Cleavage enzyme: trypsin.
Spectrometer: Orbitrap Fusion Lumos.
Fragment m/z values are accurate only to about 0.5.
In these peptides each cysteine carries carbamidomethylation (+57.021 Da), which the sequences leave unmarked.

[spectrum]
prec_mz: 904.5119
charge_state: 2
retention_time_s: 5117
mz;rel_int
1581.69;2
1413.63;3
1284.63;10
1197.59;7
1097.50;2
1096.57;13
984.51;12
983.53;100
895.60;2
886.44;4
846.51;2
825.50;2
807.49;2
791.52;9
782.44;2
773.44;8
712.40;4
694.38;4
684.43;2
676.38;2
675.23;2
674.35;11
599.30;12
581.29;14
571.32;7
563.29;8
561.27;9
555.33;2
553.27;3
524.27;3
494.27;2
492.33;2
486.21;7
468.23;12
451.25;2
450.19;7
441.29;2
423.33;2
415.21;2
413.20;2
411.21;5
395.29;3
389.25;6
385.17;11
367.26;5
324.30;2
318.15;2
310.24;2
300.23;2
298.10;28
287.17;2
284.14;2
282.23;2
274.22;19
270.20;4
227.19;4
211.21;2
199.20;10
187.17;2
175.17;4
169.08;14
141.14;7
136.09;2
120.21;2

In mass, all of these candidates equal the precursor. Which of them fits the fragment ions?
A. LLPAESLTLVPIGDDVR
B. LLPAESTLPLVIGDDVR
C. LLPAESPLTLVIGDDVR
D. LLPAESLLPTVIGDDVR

Option B. Ion matches (b and y): 18 for A, 22 for B, 18 for C and 17 for D.

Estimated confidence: very high
Fragment assignments:
175.17 → y1
199.20 → a2
227.19 → b2
274.22 → y2
324.30 → b3
367.26 → a4
389.25 → y3
395.29 → b4
486.21 → y4-H2O
492.33 → y9++
524.27 → b5
561.27 → y5
599.30 → y11++
674.35 → y6
675.23 → y6 iso1
694.38 → b7-H2O
712.40 → b7
773.44 → y7
782.44 → y15-H2O++
791.52 → y15++
807.49 → b8-H2O
825.50 → b8
886.44 → y8
983.53 → y9
984.51 → y9 iso1
1096.57 → y10
1097.50 → y10 iso1
1197.59 → y11
1284.63 → y12
1413.63 → y13